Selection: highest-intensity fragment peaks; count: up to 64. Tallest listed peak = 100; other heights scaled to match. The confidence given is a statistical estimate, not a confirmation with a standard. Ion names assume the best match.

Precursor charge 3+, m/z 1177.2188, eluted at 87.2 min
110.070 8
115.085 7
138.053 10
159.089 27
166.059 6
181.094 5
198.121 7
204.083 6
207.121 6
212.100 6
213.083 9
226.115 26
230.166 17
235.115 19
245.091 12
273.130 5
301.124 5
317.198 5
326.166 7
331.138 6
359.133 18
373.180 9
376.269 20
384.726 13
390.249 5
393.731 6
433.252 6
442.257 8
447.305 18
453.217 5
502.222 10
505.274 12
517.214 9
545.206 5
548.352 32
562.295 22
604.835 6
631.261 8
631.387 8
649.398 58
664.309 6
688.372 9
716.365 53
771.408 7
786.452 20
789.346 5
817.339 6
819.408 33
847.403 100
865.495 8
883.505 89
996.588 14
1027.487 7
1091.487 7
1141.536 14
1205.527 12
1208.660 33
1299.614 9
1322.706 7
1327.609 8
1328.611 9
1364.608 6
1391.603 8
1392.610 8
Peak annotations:
- imm(H), 110.070
- imm(W), 159.089
- internal PQ-CO, 198.121
- internal PH-CO, 207.121
- internal NP, 212.100
- internal PD, 213.083
- internal PQ, 226.115
- tag ion, 230.166
- internal PH, 235.115
- internal PM(+15.99), 245.091
- internal NW-CO, 273.130
- internal NW, 301.124
- b1, 317.198
- internal PDL, 326.166
- internal PM(+15.99)N, 359.133
- internal PQF, 373.180
- y1, 376.269
- y5-H2O++, 384.726
- a2, 390.249
- y5++, 393.731
- y6-H2O++, 433.252
- y6++, 442.257
- y2, 447.305
- internal PQFE, 502.222
- b3, 505.274
- internal PM(+15.99)NW, 545.206
- y3, 548.352
- b4, 562.295
- y9++, 604.835
- internal PQFEE, 631.261
- y4-H2O, 631.387
- y4, 649.398
- a6, 688.372
- b6, 716.365
- y5, 786.452
- internal PQFEEW, 817.339
- y12++, 819.408
- b7, 847.403
- y6-H2O, 865.495
- y6, 883.505
- y7, 996.588
- b9-CH4SO, 1027.487
- b9, 1091.487
- b10-CH4SO, 1141.536
- b10, 1205.527
- y9, 1208.660
- y10, 1322.706
- b11-CH4SO, 1327.609
- b11-CH4SO M+1, 1328.611
- b11, 1391.603
- b11 M+1, 1392.610
ID: (+229.16)-STSGPGMPM(+15.99)NWPQFEEWNPDLPHTTAK(+229.16) - high, 99%
Formula: C152[13C]8H235N37[15N]2O47S2
Monoisotopic mass: 3528.6848 Da
Matched intensity: 91%
Bonds covered: 18 of 26
Species: Mus musculus
Precursor neutral mass: 3528.635 Da

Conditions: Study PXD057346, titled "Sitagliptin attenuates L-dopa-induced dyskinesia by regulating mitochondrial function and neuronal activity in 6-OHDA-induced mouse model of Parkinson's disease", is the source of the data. organism=Mus musculus. Recorded for this sample: run type: fraction series; material: striatum; mixed conditions: vehicle + L-dopa and sitagliptin + L-dopa; fraction: fraction 05. The enzyme used for digestion was trypsin. MS/MS on Orbitrap Exploris 240, fragmentation by HCD.